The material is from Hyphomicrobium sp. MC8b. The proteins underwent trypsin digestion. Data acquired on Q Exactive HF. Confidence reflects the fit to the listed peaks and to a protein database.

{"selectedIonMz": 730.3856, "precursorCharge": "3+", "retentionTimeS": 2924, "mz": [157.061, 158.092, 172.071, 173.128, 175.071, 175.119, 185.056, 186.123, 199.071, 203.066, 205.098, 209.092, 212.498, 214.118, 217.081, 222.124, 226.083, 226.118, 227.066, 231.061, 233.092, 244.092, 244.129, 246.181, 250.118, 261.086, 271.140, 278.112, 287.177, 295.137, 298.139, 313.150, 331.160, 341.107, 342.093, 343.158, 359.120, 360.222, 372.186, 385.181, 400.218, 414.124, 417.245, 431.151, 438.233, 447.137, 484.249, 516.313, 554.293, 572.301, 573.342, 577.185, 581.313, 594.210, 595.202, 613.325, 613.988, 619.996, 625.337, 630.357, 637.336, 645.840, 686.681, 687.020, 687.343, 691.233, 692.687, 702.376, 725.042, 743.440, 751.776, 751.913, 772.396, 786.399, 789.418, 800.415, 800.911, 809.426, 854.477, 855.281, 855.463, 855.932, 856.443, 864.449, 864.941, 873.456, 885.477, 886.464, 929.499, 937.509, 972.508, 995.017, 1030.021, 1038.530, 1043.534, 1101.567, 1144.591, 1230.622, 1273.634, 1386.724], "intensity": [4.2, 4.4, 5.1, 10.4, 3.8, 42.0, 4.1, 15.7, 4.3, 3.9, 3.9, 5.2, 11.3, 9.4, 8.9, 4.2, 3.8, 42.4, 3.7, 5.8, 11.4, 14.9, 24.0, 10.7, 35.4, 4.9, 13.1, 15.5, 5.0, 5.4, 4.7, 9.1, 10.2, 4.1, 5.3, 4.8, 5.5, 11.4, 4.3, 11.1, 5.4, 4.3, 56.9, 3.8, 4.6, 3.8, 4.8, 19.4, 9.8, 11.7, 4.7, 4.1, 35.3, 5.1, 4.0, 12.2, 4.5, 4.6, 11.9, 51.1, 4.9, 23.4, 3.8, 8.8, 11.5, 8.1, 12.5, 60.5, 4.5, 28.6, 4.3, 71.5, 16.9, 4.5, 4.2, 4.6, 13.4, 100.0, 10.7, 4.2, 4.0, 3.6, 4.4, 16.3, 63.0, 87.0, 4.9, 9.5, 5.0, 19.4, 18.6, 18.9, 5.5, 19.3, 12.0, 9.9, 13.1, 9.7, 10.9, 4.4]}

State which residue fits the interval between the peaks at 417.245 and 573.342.
The gap is 156.097, which matches arginine (R), residue mass 156.101.

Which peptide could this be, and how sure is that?
1) ISDKQDVLETASISERLER (99%)

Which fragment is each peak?
809.426 (y14 2+) | 873.456 (y15 2+) | 751.913 (y13 2+) | 864.941 (y15-NH3 2+) | 417.245 (y3) | 175.119 (y1) | 581.313 (y10 2+) | 244.129 (DK internal) | 645.840 (y11 2+) | 937.509 (y16 2+) | 1038.530 (y18 2+) | 995.017 (y17 2+) | 972.508 (y8-NH3) | 772.396 (y6-NH3) | 864.449 (y15-H2O 2+) | 244.092 (QD internal) | 800.911 (y14-NH3 2+) | 1144.591 (y10-NH3) | 692.687 (y18 3+) | 625.337 (y16 3+) | 572.301 (b5) | 1273.634 (y11-NH3) | 173.128 (a2) | 331.160 (SDK internal) | 554.293 (b5-H2O) | 313.150 (SDK-H2O internal) | 217.081 (SE internal) | 1030.021 (y18-NH3 2+) | 400.218 (y3-NH3) | 287.177 (y4 2+) | 885.477 (y7-NH3) | 343.158 (QDV internal) | 573.342 (y4) | 298.139 (b3-H2O) | 800.415 (y14-H2O 2+) | 786.399 (b7) | 158.092 (y1-NH3) | 1386.724 (y12-NH3) | 372.186 (DKQ internal) | 199.071 (SE-H2O internal) | 789.418 (y6) | 185.056 (SD-H2O internal) | 203.066 (SD internal) | 175.071 (SD-CO internal)